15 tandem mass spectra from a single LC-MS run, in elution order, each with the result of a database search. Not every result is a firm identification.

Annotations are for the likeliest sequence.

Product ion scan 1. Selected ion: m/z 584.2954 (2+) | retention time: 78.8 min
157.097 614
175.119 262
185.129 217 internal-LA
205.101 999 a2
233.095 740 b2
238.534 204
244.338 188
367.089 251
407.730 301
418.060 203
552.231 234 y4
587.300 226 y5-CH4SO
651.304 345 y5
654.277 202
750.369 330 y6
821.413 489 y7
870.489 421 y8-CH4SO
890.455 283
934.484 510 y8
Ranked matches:
- TMLAVVEM[+15.9949]EK selected as M+1 - very high

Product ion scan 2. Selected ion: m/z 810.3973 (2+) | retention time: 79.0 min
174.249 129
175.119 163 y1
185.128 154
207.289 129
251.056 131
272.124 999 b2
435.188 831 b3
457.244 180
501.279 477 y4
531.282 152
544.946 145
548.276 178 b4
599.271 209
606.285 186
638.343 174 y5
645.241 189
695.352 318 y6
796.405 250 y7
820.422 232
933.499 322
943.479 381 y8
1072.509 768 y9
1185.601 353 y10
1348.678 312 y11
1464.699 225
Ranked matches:
- [+57.0215]-VDYIEFTGHPTQR - moderate
- VD[+57.0215]YIEFTGHPTQR - very low

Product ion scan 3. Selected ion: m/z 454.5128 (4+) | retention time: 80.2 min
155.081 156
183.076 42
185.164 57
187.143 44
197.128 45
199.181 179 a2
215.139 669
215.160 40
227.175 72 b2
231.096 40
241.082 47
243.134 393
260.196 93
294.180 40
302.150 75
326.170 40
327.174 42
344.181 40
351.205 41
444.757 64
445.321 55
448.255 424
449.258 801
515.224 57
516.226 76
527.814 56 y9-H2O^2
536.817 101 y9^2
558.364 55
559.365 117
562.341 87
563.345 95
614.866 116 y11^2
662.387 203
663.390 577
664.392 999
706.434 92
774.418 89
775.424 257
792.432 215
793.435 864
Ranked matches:
- IIEETGVENLKEAIKK selected as M+1 - low

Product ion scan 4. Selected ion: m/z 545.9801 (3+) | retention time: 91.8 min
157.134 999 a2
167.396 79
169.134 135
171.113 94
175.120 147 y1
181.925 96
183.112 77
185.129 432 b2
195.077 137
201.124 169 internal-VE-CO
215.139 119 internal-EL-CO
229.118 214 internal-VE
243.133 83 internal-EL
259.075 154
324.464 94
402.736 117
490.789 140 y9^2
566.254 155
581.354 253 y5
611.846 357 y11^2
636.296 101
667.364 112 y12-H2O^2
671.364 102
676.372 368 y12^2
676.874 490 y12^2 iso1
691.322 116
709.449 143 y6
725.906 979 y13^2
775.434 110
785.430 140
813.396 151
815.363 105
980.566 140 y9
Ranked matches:
- AIVELEDGVKGVIHR selected as M+1 - very high

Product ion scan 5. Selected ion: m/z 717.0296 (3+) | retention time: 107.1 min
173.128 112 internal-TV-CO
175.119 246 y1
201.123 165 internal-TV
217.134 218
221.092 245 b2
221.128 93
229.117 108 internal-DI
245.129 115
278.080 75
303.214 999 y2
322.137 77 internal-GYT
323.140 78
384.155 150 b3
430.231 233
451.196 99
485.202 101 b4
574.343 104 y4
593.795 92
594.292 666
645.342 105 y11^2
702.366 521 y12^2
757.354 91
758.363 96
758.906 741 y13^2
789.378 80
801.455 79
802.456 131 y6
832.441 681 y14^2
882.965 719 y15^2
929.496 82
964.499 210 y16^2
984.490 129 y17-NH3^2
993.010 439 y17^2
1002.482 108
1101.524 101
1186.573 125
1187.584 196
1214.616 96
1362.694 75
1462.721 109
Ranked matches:
- YGYTFINATVTDIDRDKR selected as M+1 - very high

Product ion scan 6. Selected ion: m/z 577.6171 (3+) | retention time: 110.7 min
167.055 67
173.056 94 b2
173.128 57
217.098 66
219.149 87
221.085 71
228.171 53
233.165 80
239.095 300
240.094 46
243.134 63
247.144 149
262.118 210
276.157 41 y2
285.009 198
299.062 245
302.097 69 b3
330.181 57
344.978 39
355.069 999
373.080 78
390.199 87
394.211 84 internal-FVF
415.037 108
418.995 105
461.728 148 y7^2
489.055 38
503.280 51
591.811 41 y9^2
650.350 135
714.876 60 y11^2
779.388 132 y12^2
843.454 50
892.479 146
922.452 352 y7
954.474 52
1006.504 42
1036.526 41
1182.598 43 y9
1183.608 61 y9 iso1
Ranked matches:
- DGEFVFIPKEEYEK selected as M+1 - moderate

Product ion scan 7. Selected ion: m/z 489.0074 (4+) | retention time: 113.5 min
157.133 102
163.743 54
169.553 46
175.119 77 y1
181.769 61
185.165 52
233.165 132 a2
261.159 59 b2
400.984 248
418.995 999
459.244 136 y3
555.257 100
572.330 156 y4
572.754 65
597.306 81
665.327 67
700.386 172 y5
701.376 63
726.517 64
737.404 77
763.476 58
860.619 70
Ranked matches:
- FLGSFGEKGDTIQIFHR selected as M+1 - high

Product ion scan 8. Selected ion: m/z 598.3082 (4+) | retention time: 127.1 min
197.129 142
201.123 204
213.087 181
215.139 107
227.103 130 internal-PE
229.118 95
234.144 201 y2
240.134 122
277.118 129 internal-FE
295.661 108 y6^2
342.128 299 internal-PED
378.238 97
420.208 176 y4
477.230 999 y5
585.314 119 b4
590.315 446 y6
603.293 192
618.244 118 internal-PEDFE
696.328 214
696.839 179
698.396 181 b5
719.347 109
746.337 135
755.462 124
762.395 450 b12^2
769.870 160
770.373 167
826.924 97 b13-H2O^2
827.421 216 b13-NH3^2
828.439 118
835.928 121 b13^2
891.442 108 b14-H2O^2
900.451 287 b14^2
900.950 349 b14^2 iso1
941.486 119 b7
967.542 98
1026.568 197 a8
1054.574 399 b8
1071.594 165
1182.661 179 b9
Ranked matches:
- LREWLENIKPEDFEIGGEKS selected as M+1 - very high

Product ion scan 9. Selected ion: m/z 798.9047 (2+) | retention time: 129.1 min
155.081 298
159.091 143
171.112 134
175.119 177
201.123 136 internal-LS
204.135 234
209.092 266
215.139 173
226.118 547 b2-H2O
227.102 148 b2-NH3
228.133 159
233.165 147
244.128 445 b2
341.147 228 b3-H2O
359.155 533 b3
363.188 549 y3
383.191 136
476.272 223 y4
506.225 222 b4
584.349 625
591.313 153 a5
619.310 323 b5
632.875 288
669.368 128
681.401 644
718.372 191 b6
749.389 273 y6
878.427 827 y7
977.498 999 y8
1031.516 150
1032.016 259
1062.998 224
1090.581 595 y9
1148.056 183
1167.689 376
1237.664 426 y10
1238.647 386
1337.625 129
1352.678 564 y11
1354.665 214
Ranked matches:
- DKDFLVEC[+57.0215]LLSEK selected as M+1 - very high

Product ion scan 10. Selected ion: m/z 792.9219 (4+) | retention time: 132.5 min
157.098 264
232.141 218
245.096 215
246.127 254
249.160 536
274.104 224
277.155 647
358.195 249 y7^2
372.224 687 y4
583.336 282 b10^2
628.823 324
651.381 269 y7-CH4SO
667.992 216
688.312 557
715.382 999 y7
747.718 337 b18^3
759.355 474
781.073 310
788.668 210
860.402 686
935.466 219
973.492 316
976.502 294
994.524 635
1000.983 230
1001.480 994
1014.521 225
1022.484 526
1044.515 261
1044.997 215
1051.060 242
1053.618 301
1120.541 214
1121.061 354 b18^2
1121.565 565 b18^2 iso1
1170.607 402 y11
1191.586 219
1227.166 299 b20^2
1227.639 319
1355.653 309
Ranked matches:
- KIDDRPVIIDFWVDREENVLPM[+15.9949]VPAGK selected as M+1 - low
- KIDDRPVIIDFWVDREEN[+0.9840]VLPM[+15.9949]VPAGK - very low

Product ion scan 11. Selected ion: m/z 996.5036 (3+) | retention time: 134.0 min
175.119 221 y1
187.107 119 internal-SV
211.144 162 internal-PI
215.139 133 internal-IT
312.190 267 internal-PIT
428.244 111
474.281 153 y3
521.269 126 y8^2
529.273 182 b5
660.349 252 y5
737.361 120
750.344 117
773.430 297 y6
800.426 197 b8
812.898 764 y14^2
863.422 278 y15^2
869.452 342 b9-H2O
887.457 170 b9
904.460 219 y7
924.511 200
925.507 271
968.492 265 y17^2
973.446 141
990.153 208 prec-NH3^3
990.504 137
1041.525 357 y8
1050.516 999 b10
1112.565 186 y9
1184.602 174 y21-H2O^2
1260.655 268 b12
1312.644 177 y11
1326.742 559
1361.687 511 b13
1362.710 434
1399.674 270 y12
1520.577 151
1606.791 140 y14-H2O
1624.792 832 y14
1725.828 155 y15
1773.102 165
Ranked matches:
- RASVDASISYPITPQSEAAHMLGELWR selected as M+2 - very high

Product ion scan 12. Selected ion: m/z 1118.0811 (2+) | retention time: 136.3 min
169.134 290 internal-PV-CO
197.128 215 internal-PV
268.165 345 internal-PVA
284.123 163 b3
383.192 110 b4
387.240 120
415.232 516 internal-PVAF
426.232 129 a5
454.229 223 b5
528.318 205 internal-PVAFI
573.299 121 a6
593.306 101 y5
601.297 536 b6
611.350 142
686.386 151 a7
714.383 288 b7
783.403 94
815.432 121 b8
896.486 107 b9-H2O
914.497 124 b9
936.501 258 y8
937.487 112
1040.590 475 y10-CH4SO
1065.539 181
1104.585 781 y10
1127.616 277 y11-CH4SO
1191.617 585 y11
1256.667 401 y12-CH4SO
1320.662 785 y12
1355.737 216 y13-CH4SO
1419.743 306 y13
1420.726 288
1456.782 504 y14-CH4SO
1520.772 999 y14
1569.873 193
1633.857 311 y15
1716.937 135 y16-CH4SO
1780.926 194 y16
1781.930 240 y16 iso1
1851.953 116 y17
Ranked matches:
- GEPVAFITVESPAPFVTM[+15.9949]GLR selected as M+1 - very high

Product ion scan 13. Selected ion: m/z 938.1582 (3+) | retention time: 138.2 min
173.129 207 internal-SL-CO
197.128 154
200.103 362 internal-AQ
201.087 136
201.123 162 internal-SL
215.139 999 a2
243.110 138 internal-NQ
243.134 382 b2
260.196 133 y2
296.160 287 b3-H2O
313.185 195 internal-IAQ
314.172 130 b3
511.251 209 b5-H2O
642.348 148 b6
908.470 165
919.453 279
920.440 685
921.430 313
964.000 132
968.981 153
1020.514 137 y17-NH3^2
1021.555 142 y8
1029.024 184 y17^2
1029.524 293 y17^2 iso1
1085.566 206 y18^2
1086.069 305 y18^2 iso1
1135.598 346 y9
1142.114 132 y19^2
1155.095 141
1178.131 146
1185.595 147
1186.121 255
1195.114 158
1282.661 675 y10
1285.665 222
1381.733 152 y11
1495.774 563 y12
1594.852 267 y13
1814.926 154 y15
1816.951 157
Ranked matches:
- EIAQSLLNQGYVNVFNEDEFLKLK selected as M+1 - very high

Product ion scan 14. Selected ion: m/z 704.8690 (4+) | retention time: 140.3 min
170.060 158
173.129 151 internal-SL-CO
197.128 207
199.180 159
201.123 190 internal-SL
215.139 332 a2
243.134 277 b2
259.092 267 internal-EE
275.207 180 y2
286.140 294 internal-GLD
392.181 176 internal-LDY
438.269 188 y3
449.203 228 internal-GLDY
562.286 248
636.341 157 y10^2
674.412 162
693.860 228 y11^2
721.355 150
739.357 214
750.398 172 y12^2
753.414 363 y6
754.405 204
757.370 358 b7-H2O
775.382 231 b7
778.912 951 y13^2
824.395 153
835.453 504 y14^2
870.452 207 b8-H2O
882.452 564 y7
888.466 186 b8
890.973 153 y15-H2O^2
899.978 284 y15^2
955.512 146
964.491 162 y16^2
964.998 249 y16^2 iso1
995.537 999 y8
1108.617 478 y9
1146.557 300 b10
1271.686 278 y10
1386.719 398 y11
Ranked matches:
- ELKETSSLEELGLDYILESVEYKK selected as M+1 - very high

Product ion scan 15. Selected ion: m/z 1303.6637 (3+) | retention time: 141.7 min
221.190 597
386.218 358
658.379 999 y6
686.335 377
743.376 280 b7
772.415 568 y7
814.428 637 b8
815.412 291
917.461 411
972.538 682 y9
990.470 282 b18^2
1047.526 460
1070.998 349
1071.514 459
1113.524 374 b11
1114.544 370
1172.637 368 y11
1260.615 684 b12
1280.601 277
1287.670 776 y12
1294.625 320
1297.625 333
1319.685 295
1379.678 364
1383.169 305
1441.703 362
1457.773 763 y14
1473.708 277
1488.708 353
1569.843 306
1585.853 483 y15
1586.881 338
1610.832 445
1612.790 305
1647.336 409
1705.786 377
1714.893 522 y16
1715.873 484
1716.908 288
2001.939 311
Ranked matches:
- KVGIC[+57.0215]GQAPSDFPEFAQFLVEQGIDSISLNPDSVLK selected as M+3 - high

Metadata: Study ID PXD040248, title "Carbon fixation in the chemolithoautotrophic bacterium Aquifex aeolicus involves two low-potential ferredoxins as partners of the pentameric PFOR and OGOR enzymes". The analysed material came from Aquifex aeolicus. Recorded for this sample: strain: VF5; material: cells; medium: SME mineral medium with H2/CO2 and thiosulfate; time: late exponential phase; extract: soluble fraction. Cleavage enzyme: trypsin. Which instrument and fragmentation? Q Exactive and HCD.